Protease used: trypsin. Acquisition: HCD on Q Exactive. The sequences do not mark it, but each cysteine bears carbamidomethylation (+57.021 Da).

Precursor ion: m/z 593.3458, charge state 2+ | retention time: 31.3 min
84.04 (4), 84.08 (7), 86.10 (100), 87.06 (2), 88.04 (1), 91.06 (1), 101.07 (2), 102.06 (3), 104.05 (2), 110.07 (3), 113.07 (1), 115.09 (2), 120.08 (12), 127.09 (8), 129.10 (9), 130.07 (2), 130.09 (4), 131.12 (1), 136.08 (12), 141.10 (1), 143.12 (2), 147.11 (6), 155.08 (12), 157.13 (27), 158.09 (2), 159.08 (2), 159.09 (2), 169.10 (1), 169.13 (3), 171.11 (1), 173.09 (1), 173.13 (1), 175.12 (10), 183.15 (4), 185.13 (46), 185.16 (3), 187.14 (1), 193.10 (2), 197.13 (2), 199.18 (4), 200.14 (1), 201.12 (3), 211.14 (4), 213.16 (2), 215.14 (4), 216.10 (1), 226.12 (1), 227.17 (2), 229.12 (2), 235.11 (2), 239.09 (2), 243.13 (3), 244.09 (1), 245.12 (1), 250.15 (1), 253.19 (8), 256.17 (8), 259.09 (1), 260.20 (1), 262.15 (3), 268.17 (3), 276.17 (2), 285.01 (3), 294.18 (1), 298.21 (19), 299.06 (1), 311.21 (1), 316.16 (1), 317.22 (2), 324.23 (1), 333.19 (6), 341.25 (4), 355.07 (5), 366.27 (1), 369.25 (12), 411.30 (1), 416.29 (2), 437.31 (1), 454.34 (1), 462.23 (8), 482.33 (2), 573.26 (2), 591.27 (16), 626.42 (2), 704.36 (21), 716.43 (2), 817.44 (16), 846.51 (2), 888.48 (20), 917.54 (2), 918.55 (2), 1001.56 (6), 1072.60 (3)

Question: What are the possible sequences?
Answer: IAIALLEEASR, near certain, 99%

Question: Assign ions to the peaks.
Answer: 175.12 y1; 262.15 y2; 333.19 y3; 462.23 y4; 591.27 y5; 704.36 y6; 817.44 y7; 888.48 y8; 1001.56 y9; 1072.60 y10; 185.13 b2; 298.21 b3; 369.25 b4; 482.33 b5; 158.09 y1-NH3; 245.12 y2-NH3; 316.16 y3-NH3; 573.26 y5-H2O; 157.13 a2; 341.25 a4; 454.34 a5; 159.08 int AS; 199.18 int LL-CO; 215.14 int LE-CO; 227.17 int LL; 243.13 int LE; 256.17 int AIA; 259.09 int EE; 411.30 int IALL; 84.04 E-H2O immonium; 86.10 L/I immonium; 102.06 E immonium

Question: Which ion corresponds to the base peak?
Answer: Ion L/I immonium is the peak at m/z 86.10: the immonium ion of leucine or isoleucine.

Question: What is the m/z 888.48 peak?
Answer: Identity of m/z 888.48: y8 - the last 8 residues (ALLEEASR), charge 1+.

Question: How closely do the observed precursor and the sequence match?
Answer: The theoretical value, m/z 593.3455, yields a relative error of +0.5 ppm.

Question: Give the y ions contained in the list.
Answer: y1, y2, y3, y4, y5, y6, y7, y8, y9 and y10.